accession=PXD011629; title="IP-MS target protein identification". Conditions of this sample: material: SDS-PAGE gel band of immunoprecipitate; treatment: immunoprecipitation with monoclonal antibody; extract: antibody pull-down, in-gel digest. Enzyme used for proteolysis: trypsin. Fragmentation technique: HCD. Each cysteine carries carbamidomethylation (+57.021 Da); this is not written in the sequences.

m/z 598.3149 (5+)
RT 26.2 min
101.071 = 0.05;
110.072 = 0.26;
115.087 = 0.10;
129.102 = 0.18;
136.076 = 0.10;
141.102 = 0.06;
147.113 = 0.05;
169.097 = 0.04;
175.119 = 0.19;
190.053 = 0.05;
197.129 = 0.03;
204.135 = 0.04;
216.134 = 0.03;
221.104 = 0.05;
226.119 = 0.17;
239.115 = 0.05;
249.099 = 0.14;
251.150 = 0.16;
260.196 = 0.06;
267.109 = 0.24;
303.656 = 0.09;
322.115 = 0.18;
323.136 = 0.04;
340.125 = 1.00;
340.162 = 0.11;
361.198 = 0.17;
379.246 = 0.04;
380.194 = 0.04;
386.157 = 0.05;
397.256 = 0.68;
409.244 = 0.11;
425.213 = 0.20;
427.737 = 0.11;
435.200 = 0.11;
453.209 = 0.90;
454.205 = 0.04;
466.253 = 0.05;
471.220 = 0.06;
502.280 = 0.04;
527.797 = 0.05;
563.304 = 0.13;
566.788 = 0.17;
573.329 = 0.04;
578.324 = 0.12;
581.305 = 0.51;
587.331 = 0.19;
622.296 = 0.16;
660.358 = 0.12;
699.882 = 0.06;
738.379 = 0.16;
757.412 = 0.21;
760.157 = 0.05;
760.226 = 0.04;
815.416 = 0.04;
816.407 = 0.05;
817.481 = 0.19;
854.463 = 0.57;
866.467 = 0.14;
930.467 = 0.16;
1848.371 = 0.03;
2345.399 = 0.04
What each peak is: {"175.119": "y1", "466.253": "y4", "563.304": "y5", "660.358": "y6", "757.412": "y7", "854.463": "y8", "427.737": "y8++", "738.379": "y14++", "817.481": "b7", "409.244": "b7++", "587.331": "b11++", "699.882": "b13++", "527.797": "b10-H2O++", "578.324": "b11-H2O++", "340.162": "internal PQN", "454.205": "internal TSQH", "622.296": "internal PATSQH", "101.071": "imm(Q)", "110.072": "imm(H)"}
Matches:
1. GRKPHQIPASTPQNPATSQHPPPPPGHR (prob. 90%)
Mods: none
Elemental formula: C130H203N45O37
Calculated mass: 2986.5387 Da
Matched intensity: 31%
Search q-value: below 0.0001
Protein match: T-cell surface antigen CD2 (CD2, P06729)
Neutral mass: 2986.538 Da
Order not shown by the fragments: G1-I7, P8-T11, P12-Q13, P15-H20, P25-H27